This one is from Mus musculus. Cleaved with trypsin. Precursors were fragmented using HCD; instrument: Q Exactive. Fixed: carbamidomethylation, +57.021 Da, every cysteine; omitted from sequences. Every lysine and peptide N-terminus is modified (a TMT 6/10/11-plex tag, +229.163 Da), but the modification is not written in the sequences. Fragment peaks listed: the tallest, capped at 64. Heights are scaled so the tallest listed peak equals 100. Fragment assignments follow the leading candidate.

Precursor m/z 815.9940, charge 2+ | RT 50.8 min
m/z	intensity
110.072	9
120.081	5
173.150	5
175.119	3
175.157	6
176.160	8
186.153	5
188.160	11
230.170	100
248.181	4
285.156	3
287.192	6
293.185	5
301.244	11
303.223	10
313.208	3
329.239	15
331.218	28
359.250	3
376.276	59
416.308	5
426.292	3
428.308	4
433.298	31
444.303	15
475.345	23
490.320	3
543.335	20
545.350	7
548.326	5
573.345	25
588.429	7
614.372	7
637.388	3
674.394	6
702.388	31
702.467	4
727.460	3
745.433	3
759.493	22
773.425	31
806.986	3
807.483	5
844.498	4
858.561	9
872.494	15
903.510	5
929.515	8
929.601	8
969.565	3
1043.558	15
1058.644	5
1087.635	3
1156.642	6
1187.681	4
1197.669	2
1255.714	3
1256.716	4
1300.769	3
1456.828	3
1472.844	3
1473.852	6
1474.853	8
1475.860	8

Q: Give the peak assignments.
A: 230.170 tag ion, 376.276 y1, 773.425 b5, 702.388 b4, 331.218 b1, 573.345 b3, 475.345 y2, 759.493 y5, 872.494 b6, 444.303 b2, 1043.558 b8, 303.223 a1, 858.561 y6, 929.601 y7, 929.515 b7, 588.429 y3, 545.350 a3, 1156.642 b9, 674.394 a4, 416.308 a2, 807.483 prec-NH3++, 1058.644 y8, 702.467 y4, 844.498 a6, 1256.716 b10 iso1, 1187.681 y9, 806.986 prec-H2O++, 1255.714 b10, 745.433 a5, 1300.769 y10, 359.250 y1-NH3, 285.156 GNI internal, 426.292 b2-H2O

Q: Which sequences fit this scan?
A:
* TLEEAVGNIVK (99%)

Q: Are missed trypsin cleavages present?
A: No missed cleavages.

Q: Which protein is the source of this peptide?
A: Coatomer subunit gamma-1 (Copg1, Q9QZE5), residues 796 to 806.

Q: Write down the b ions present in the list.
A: b1, b2, b3, b4, b5, b6, b7, b8, b9 and b10.